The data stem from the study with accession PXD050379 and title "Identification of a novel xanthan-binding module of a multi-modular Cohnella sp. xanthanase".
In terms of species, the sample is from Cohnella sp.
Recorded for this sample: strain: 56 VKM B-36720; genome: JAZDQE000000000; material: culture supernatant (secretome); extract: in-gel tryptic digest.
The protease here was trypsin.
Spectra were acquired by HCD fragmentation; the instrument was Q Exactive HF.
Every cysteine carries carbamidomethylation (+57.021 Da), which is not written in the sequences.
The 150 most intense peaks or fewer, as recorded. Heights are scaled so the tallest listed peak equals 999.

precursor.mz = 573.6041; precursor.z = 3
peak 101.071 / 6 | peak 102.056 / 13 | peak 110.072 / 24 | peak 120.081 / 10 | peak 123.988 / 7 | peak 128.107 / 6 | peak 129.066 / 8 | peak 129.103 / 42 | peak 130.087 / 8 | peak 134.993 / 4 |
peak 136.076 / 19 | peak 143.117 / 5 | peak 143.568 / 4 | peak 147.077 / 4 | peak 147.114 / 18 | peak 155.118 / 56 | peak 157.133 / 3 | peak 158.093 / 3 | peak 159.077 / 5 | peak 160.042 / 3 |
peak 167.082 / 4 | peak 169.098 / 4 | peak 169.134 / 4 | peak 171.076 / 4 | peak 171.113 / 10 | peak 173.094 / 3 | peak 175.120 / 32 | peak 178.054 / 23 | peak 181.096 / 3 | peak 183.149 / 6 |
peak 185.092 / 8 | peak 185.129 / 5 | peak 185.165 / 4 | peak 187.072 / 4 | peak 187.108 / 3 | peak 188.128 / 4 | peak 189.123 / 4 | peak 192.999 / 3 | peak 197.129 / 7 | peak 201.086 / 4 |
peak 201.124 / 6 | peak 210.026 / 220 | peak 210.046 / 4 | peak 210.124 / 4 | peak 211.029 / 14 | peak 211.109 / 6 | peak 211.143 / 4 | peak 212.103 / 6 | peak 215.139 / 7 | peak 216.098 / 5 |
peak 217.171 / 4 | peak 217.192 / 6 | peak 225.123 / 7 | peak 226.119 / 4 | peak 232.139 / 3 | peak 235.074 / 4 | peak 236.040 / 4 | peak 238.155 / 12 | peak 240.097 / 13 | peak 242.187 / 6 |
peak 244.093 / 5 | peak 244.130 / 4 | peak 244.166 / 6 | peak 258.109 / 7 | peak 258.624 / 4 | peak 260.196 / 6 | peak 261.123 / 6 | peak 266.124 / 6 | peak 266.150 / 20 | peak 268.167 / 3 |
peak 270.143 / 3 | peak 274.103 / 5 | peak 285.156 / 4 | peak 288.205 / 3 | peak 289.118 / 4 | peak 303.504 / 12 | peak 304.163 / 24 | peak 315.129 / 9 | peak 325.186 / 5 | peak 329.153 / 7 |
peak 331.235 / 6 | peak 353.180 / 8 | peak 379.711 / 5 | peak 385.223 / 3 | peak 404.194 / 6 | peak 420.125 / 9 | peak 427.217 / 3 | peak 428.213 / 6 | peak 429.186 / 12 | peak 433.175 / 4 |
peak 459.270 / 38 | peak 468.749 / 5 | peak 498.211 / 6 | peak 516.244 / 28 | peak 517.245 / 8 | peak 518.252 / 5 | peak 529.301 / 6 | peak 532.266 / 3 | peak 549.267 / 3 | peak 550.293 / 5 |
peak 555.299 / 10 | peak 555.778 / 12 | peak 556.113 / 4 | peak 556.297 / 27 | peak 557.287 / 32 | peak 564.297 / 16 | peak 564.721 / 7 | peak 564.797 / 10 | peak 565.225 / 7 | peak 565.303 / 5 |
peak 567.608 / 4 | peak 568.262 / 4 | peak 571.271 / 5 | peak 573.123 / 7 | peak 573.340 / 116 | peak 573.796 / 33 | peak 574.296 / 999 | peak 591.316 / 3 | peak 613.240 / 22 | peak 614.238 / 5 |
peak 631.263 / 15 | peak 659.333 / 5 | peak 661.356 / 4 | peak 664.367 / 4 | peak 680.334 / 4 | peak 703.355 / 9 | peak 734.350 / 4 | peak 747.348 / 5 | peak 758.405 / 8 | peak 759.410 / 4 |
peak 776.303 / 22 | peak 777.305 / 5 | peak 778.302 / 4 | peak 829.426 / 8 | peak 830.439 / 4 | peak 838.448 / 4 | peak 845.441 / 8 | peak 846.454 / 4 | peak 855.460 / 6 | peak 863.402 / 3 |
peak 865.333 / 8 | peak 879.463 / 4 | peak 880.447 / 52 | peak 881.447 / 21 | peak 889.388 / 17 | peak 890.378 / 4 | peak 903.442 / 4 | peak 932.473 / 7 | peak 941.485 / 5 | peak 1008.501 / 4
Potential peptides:
1. IKDPLTGESM[+15.9949]DPDER (0.90)
Molecular formula: C70H115N19O29S
Intensity explained: 6%
Protein match: PrkA family serine protein kinase (KB449_06955, A0ABT6TCZ9)
Peak labels:
E immonium: 102.056
y1-NH3: 158.093
y1: 175.120
b2: 242.187
y4++: 258.624
y2: 304.163
y7++: 433.175
y4: 516.244
y4 isotope: 517.245
y4 2nd isotope: 518.252
parent-H2O+++: 567.608
y5: 631.263
y7: 865.333
b9: 941.485